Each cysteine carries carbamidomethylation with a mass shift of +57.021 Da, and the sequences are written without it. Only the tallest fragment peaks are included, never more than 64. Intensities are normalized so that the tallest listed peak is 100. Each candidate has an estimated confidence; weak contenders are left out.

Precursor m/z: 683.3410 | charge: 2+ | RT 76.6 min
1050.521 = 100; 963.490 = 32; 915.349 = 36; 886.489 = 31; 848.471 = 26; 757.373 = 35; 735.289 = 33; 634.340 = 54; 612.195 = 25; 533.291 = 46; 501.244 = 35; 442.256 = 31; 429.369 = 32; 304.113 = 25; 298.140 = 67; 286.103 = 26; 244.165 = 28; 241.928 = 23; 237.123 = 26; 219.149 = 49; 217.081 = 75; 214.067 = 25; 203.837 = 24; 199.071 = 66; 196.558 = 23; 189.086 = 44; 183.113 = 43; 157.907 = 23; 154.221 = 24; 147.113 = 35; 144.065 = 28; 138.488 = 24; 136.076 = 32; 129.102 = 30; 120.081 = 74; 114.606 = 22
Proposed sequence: DTVSDTLTSAVEK [near certain]
Formula: C56H96N14O25
Calculated mass: 1364.6671 Da
Intensity explained: 46%
Backbone bonds with an ion: 7 of 12
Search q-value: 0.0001
Taxon: Sparus aurata
Neutral mass: 1364.667 Da
Annotated peaks:
147.113	y1
533.291	y5
634.340	y6
848.471	y8
963.490	y9
1050.521	y10
217.081	b2
129.102	y1-H2O
199.071	b2-H2O
298.140	b3-H2O
189.086	a2
286.103	SDT-H2O internal
304.113	SDT internal

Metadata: The sample is from Sparus aurata. Sample details: material: liver; trial: overcrowding; time: 54 days. Cleaved with trypsin. Data were collected on Q Exactive.